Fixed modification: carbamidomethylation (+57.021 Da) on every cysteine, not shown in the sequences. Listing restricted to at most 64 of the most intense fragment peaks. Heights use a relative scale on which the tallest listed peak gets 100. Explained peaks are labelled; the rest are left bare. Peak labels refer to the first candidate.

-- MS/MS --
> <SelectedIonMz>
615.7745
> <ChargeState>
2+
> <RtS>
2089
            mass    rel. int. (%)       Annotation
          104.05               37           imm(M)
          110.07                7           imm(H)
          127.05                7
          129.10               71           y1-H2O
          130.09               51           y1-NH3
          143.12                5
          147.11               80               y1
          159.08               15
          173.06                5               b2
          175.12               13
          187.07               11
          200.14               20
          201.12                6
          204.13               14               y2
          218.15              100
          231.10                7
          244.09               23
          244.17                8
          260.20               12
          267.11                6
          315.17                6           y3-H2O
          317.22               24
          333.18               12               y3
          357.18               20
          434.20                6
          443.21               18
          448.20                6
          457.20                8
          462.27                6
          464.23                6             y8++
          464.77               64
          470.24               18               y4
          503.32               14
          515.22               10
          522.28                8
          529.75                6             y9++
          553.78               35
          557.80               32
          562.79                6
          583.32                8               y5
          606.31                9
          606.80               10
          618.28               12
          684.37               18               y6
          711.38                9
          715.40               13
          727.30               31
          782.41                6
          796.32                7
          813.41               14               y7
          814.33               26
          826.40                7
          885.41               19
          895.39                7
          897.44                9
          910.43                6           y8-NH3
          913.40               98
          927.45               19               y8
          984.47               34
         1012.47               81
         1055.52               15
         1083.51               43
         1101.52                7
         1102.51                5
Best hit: GDMNETLHEGK
P(correct): 99%
Next best: none
Modifications: none
Precursor error: -0.2 ppm
Explained intensity: 29%
Bonds covered: 9 of 10
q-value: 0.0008
Protein: Translation initiation factor eIF2B subunit gamma (EIF2B3, A0A8V1A9P4)
Species: Gallus gallus
Neutral mass: 1229.534 Da

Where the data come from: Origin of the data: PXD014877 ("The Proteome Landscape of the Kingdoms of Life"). The sample: organism: Gallus gallus; fraction: high-pH fraction 7. Protease: trypsin. The peptide ions were fragmented by HCD; the mass spectrometer was Q Exactive.